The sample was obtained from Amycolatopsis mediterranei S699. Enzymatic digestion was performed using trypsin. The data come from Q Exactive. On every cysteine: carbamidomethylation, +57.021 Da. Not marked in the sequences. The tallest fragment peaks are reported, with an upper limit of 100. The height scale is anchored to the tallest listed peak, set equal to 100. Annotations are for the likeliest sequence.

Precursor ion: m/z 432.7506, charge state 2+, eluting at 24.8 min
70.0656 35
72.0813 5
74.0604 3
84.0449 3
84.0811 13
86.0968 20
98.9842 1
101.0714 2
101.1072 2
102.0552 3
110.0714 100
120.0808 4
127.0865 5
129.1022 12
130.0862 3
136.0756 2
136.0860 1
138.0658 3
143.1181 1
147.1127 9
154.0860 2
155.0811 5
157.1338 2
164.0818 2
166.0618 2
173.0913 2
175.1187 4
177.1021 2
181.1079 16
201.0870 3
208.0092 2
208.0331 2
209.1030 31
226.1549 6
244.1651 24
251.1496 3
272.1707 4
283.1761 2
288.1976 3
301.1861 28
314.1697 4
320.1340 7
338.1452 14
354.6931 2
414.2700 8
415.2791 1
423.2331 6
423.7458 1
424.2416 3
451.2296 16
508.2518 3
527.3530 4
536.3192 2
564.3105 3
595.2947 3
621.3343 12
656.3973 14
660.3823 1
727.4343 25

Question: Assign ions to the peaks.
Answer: 147.1127 -> y1+ +K; 244.1651 -> y2+ +P; 301.1861 -> y3+ +G; 414.2700 -> y4+ +I; 527.3530 -> y5+ +I; 656.3973 -> y6+ +E; 727.4343 -> y7+ +A; 209.1030 -> b2+ +HA; 338.1452 -> b3+ +E; 451.2296 -> b4+ +I; 564.3105 -> b5+ +I; 621.3343 -> b6+ +G; 129.1022 -> y1-H2O+; 130.0862 -> y1-NH3+; 226.1549 -> y2-H2O+; 283.1761 -> y3-H2O+; 320.1340 -> b3-H2O+; 181.1079 -> a2+; 423.2331 -> a4+; 536.3192 -> a5+; 423.7458 -> p-H2O++; 127.0865 -> int. GP-CO; 155.0811 -> int. GP; 173.0913 -> int. AE-CO; 201.0870 -> int. AE; 314.1697 -> int. AEI; 70.0656 -> immonium P; 84.0449 -> immonium E-H2O; 84.0811 -> immonium K-NH3; 86.0968 -> immonium L/I; 101.1072 -> immonium K; 102.0552 -> immonium E; 110.0714 -> immonium H

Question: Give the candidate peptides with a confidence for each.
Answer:
1. HAEIIGPK (very strong, 99%)